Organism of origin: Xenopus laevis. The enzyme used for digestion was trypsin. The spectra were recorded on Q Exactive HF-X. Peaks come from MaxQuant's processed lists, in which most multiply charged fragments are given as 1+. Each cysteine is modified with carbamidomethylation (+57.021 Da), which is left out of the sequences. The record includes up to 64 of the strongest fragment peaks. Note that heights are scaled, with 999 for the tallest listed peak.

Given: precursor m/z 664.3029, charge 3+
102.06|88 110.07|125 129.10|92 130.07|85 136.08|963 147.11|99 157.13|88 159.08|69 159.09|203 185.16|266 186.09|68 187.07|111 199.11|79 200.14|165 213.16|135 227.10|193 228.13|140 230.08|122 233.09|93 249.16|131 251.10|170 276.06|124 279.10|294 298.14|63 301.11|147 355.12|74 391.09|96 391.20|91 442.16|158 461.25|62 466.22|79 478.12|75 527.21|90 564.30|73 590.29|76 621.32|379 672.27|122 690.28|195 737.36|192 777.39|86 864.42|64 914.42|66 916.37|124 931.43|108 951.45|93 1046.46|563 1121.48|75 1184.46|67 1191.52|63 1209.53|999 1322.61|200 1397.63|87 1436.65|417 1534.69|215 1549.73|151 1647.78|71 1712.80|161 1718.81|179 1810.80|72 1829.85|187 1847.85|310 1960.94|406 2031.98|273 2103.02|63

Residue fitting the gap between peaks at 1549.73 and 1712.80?
They sit 163.07 apart, and that matches tyrosine (Y) (residue mass 163.06).

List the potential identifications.
YDYLNIYN(deam)GHFETGQR (confidence 0.99)

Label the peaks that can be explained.
1209.53 y10, 136.08 Imm-Y, 1046.46 y9, 1436.65 y12, 279.10 b2, 1322.61 y11, 737.36 y6, 251.10 a2, 200.14 internal LN-CO, 1712.80 y14, 442.16 b3, 1549.73 y13, 228.13 internal LN, 110.07 Imm-H, 931.43 y8, 391.20 internal YLN, 102.06 Imm-E, 466.22 y8++, 590.29 y5, 1810.80 y15-NH3, 159.08 internal TG, 186.09 internal GQ, 914.42 y15++, 1191.52 y10-H2O, 461.25 y4

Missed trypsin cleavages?
No, none.

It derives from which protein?
MGC64292 protein (MGC64292, Q7ZWR8), residues 125 to 140; number of other genes with the same peptide: 1.

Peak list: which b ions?
b2 and b3.